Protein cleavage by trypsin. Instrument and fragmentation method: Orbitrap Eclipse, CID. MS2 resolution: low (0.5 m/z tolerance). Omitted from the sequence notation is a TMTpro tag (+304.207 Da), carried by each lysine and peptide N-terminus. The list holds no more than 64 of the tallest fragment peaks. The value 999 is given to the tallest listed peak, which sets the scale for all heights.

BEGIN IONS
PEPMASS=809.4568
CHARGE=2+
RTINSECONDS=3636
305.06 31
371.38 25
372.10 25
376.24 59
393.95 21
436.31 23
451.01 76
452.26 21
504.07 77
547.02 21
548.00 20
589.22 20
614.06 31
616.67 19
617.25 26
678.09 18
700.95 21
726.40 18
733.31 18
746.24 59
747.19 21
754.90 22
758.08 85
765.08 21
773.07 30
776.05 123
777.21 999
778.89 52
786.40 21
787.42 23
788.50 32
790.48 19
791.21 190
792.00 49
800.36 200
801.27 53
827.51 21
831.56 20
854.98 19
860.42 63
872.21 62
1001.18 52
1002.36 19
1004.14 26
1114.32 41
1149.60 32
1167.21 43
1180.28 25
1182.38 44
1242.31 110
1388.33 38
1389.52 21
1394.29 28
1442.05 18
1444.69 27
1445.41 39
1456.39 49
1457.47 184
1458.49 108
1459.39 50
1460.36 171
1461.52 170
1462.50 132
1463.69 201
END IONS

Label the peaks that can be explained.
451.01: y1, 614.06: y2, 758.08: y4, 872.21: y5, 1001.18: y6, 1114.32: y7, 1242.31: y8, 504.07: b2, 617.25: b3, 746.24: b4, 860.42: b5, 1004.14: b7, 1167.21: b8, 589.22: a3, 800.36: prec-H2O++, 747.19: b4 13C, 1002.36: y6 13C

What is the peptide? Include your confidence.
AQIENGSYK
How sure: almost certain
Could also be: none found

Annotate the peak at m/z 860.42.
At m/z 860.42: b5, corresponding to the first 5 residues (AQIEN), charge 1+.

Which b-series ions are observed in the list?
b2, b3, b4, b5, b7 and b8.

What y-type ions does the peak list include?
y1, y2, y4, y5, y6, y7 and y8.

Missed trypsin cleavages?
None were missed.